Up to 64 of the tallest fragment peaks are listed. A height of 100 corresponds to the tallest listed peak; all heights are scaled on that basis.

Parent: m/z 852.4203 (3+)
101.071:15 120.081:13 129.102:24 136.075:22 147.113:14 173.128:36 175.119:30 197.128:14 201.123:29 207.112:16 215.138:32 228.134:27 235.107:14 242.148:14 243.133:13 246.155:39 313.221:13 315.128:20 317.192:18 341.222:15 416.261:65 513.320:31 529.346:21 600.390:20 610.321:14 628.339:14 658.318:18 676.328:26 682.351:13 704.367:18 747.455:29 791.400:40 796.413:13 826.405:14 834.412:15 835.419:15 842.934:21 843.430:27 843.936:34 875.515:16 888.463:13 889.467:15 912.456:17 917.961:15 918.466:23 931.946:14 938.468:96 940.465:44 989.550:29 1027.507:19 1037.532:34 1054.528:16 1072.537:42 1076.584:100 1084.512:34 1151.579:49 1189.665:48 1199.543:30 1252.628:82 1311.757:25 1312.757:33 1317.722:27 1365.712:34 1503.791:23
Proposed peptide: AYSPSGLPVGSLNLDGN[Deamidated]GNNNPVAAR
How sure: likely
Not ruled out: AYSPSGLPVGSLNLDGNGNNN[Deamidated]PVAAR (unlikely)
Same sequence; the site is what is uncertain.
Species: Bacteroides intestinalis; Neutral mass: 2554.239 Da
Assigned peaks, taking the likeliest candidate: y4 416.261 | y19(2+) 940.465 | y2 246.155 | y11 1084.512 | y5 513.320 | y12 1199.543 | y1 175.119 | b7 676.328 | immonium Y 136.075 | y3 317.192 | b7-H2O 658.318 | y9 912.456 | a2 207.112 | y6-NH3 610.321 | b2 235.107 | int VAA 242.148 | y19-NH3(2+) 931.946

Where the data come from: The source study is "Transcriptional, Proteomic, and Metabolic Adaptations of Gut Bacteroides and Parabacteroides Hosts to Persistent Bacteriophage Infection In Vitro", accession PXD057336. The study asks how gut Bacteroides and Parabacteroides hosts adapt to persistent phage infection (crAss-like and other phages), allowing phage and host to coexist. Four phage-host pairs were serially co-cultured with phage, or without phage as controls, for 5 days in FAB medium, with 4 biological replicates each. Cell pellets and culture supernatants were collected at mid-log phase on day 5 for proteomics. Proteolysis: trypsin. MS2 spectra: HCD, acquired on Orbitrap Exploris 480.